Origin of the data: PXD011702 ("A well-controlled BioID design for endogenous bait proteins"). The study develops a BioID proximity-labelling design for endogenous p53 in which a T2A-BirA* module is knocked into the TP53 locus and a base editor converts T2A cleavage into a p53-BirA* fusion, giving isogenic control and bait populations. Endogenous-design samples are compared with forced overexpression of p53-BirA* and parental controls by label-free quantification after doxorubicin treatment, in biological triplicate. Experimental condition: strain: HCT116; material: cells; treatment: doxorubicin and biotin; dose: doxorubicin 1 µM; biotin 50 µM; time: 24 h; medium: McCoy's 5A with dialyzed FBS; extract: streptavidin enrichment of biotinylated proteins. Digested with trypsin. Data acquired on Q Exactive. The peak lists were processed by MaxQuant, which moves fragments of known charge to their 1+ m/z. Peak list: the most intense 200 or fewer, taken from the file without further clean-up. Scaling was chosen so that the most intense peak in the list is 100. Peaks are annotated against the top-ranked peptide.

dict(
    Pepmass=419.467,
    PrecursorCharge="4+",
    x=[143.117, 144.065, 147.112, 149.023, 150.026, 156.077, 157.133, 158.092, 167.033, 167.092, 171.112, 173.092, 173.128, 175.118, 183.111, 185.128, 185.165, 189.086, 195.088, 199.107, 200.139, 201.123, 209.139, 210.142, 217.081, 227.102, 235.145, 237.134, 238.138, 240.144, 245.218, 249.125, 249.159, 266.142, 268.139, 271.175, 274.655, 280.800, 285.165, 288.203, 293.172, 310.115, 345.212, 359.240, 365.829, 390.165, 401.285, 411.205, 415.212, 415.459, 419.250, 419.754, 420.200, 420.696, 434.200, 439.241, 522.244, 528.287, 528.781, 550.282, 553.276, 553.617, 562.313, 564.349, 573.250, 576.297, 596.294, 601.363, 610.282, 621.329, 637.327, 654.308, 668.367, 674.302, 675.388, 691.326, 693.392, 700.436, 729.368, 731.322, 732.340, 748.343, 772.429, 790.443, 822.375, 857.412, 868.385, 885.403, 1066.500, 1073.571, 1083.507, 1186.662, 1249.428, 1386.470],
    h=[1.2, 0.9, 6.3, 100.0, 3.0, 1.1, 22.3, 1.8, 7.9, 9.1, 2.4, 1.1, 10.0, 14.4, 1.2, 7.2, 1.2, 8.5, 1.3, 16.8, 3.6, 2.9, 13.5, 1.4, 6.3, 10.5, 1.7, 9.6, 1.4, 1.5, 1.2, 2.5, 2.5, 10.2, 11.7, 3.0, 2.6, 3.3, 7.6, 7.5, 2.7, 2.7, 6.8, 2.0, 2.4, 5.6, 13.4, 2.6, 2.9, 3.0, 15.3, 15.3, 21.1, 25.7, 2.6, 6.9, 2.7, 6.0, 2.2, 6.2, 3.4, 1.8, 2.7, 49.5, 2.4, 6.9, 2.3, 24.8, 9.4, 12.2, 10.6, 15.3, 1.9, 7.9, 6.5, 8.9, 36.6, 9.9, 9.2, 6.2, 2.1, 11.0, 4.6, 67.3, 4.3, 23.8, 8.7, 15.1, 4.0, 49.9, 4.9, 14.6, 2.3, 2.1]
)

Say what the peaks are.
790.44  y6
564.35  y4
693.39  y5
857.41  a8
885.40  b8
175.12  y1
401.29  y3
268.14  b2-17
748.34  b7
691.33  b6
868.39  b8-17
674.30  b6-17
285.17  b2
288.20  y2
439.24  b4
576.30  b5
675.39  y5-18
550.28  y9(2+)
731.32  b7-17
390.17  internal PEY
772.43  y6-18
415.46  precursor-17(4+)+i
271.18  y2-17
415.21  precursor-17(4+)
310.12  internal GHD
434.20  b8-18(2+)
158.09  y1-17

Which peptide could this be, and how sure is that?
QRPGHDGHPEYLIR, probability 0.99